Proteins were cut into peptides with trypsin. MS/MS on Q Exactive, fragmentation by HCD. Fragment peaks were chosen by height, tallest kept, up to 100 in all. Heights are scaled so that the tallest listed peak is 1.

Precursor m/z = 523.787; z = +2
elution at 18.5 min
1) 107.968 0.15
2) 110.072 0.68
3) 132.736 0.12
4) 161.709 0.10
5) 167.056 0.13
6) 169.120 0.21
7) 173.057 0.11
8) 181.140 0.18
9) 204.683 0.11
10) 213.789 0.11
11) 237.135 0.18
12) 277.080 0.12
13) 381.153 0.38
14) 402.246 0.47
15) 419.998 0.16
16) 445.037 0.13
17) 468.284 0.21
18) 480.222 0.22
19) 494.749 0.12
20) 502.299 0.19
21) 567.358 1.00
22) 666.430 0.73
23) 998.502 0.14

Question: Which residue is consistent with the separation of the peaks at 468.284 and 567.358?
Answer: Here the gap is 99.074, a match for valine (V) with its residue mass of 99.068.

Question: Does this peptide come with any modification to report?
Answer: Yes, a heavy SILAC label on R10.

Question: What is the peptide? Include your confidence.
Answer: DGAHVVISSR[+6.0201] (0.99)

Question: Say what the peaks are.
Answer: 110.072 imm H; 173.057 b2; 181.140 y1; 237.135 HV internal; 381.153 b4; 402.246 y7^2; 468.284 y4; 480.222 b5; 567.358 y5; 666.430 y6

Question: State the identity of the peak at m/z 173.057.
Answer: The ion b2 accounts for m/z 173.057: the first 2 residues (DG), charge 1+.

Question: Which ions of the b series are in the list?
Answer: b2, b4 and b5.

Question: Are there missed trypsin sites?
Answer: No missed cleavages.

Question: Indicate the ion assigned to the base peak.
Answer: Ion: y5. m/z: 567.358. Corresponds to the last 5 residues (VISSR), charge 1+.